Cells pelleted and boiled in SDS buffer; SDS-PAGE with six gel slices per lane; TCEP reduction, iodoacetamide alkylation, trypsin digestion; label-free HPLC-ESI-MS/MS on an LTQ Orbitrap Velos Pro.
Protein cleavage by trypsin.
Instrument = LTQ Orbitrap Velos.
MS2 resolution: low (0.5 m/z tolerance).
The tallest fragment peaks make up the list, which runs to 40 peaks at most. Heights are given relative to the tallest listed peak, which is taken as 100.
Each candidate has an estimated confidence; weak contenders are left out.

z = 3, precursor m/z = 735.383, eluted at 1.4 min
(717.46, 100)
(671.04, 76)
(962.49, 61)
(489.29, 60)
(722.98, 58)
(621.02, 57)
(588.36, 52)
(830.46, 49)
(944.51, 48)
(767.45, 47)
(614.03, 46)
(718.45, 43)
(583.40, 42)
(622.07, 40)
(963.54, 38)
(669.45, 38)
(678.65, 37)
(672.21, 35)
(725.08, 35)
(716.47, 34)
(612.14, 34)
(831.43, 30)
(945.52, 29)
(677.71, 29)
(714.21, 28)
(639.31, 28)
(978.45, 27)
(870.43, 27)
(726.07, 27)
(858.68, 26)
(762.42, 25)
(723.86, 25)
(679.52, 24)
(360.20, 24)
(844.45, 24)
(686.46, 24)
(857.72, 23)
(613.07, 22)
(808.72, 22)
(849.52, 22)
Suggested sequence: IFTEDGVSIP[+15.9949]VTVIEVEANR (prob. 35%); something unlisted (prob. 65%)
Measured neutral mass: 2203.127 Da
Ion assignments:
y3 360.20
y4 489.29
y5 588.36
y12²⁺ 678.65
y6 717.46
y6+i 718.45
b7 762.42
y7 830.46
b8 or b16-H2O²⁺ 849.52
y16²⁺ 857.72
b16²⁺ 858.68
b9-H2O 944.51
b9-H2O+i 945.52
b9 962.49
b9+i 963.54